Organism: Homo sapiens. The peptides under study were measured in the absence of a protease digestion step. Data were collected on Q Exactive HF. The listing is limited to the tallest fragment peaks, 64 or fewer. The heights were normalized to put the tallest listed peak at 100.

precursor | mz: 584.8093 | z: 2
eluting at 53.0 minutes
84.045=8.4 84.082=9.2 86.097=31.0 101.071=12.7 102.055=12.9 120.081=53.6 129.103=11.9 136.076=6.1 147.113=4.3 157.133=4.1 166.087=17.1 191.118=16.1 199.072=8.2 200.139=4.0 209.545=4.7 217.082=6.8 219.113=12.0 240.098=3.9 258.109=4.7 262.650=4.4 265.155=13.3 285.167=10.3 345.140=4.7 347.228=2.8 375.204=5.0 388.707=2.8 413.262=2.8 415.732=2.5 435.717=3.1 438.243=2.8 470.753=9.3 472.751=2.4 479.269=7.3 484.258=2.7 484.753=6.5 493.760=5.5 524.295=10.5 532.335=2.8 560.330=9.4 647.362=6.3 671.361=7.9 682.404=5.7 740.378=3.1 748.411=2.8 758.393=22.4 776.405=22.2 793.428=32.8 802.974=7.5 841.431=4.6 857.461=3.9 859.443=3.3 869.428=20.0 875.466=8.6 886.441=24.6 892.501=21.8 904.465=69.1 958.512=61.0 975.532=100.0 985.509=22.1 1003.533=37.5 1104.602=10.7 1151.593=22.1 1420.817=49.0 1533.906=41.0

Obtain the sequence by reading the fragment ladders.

The neutral mass of the precursor (m/z 584.8093, 2+) is 1167.604 Da.

b series, read from the N-terminus, starting from a proton (1.007):
b2 285.167: +284.160 = a gap that fits Q + R (order open)
b3 413.262: +128.095 = K
b4 560.330: +147.068 = F
b5 647.362: +87.032 = S
b6 776.405: +129.043 = E
b7 904.465: +128.060 = Q
b8 1003.533: +99.068 = V
Taking water and the last b ion from MH+ leaves 147.07 = F

Partial sequence: <284.160>KFSEQVF.

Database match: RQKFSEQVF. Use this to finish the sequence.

RQ weighs 284.160, for the gap of 284.160.
The whole peptide comes to 1167.604 Da, against 1167.604 measured.

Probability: 0.99
Peak annotations:
166.087: y1+
265.155: y2+
285.167: b2+
413.262: b3+
560.330: b4+
647.362: b5+
776.405: b6+
388.707: b6++
904.465: b7+
1003.533: b8+
375.204: y3-H2O+
758.393: b6-H2O+
493.760: b8-NH3++
532.335: a4+
748.411: a6+
975.532: a8+
345.140: int. SEQ
84.045: Imm-E-H2O
84.082: Imm-K-NH3
101.071: Imm-Q
102.055: Imm-E
120.081: Imm-F